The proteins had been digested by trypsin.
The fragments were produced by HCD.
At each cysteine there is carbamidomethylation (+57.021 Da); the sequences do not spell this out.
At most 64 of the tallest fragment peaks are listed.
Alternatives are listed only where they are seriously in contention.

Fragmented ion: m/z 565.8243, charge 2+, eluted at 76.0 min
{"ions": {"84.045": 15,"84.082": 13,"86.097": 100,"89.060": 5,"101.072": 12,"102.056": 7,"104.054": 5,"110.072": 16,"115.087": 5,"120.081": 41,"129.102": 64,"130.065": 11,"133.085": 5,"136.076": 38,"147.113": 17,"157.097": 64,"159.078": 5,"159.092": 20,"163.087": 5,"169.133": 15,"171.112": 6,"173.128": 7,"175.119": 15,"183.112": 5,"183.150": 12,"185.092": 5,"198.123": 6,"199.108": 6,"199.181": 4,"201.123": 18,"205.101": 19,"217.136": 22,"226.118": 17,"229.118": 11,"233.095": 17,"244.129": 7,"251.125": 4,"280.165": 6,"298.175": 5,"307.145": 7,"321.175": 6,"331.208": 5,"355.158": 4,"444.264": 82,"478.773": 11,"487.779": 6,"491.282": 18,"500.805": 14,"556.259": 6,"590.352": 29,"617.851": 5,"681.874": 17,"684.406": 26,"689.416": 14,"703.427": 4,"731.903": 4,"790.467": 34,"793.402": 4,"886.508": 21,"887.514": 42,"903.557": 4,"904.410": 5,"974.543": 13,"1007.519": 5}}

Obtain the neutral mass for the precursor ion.
The calculation (m/z − 1.00728) × 2 returns 1129.634 Da.

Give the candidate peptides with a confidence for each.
{"[+43.0058]-LSPTVVGLSSK": "99%"}

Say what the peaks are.
84.08 (K-NH3 immonium); 86.10 (L/I immonium); 129.10 (a1+); 147.11 (y1+); 157.10 (b1+); 171.11 (int(GL)); 173.13 (int(TV-CO)); 183.11 (int(TV-H2O)); 185.09 (int(SP)); 199.11 (int(PT)); 201.12 (int(TV)); 226.12 (b2-H2O+); 244.13 (b2+); 280.17 (int(PTV-H2O)); 298.18 (int(PTV)); 321.18 (y3+); 444.26 (y9++); 478.77 (y10-H2O++); 487.78 (y10++); 491.28 (y5+); 590.35 (y6+); 689.42 (y7+); 790.47 (y8+); 887.51 (y9+); 974.54 (y10+)

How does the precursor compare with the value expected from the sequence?
From the calculated m/z, 565.8244, an error of -0.2 ppm follows.

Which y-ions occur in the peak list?
y1, y3, y5, y6, y7, y8, y9 and y10.